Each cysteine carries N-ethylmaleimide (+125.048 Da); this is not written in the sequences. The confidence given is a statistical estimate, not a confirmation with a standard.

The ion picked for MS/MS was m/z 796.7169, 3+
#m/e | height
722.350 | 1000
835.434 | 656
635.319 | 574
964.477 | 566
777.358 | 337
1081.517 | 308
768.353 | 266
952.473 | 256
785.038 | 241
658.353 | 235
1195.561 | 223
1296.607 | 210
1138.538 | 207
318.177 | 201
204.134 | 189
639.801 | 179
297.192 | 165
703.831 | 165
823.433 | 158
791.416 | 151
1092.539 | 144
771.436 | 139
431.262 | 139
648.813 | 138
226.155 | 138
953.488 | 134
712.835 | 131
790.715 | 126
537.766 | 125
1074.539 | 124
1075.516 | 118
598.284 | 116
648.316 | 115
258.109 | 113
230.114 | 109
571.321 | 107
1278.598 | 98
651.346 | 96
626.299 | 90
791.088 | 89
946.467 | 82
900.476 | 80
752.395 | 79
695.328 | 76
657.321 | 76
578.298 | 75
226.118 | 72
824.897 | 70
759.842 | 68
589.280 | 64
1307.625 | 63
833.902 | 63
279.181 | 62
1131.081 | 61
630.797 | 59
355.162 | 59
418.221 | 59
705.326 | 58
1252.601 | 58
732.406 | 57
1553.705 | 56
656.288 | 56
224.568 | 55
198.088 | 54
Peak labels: [(204.134, "y2 +GK"), (318.177, "y3 +N"), (431.262, "y4 +L"), (578.298, "y5 +M(ox)"), (635.319, "y6 +G"), (722.350, "y7 +S"), (835.434, "y8 +L"), (418.221, "y8++"), (964.477, "y9 +E"), (1092.539, "y10 +Q"), (1307.625, "y13 +GGT"), (226.155, "b2 +KP"), (297.192, "b3 +A"), (651.346, "b6 +PQE"), (752.395, "b7 +T"), (823.433, "b8 +A"), (952.473, "b9 +E"), (1081.517, "b10 +E"), (1138.538, "b11 +G"), (1195.561, "b12 +G"), (598.284, "b12++"), (1296.607, "b13 +T"), (648.813, "b13++"), (712.835, "b14++ +Q"), (1553.705, "b15 +E"), (777.358, "b15++"), (833.902, "b16++ +L"), (571.321, "y6-CH4SO"), (658.353, "y7-CH4SO"), (705.326, "y7-NH3"), (771.436, "y8-CH4SO"), (900.476, "y9-CH4SO"), (946.467, "y9-H2O"), (1075.516, "y10-NH3"), (537.766, "y10-H2O++"), (279.181, "b3-H2O"), (589.280, "b12-H2O++"), (1278.598, "b13-H2O"), (639.801, "b13-H2O++"), (703.831, "b14-H2O++"), (768.353, "b15-H2O++"), (824.897, "b16-H2O++"), (790.715, "p-H2O+++"), (226.118, "int(PQ)"), (230.114, "int(TQ)"), (258.109, "int(QE)"), (355.162, "int(PQE)"), (656.288, "int(PQETAE)")]
Assignment: KPAPQETAEEGGTQELSGM(ox)LNGK
Conf.: near certain, 99%
Mods: oxidation on M19
Calculated mass: 2387.1275 Da
Backbone bonds with an ion: 18 of 22
Protein match: Organic cation transporter protein (Orct, Q9VCA2)
Location: 524-546

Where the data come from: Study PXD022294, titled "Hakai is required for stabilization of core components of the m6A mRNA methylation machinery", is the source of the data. Sample from Drosophila melanogaster. Conditions of this sample: strain: S2R+; material: cells; genotype: control knockdown (lacZ dsRNA). Protease: trypsin. Which instrument and fragmentation? Q Exactive Plus and HCD.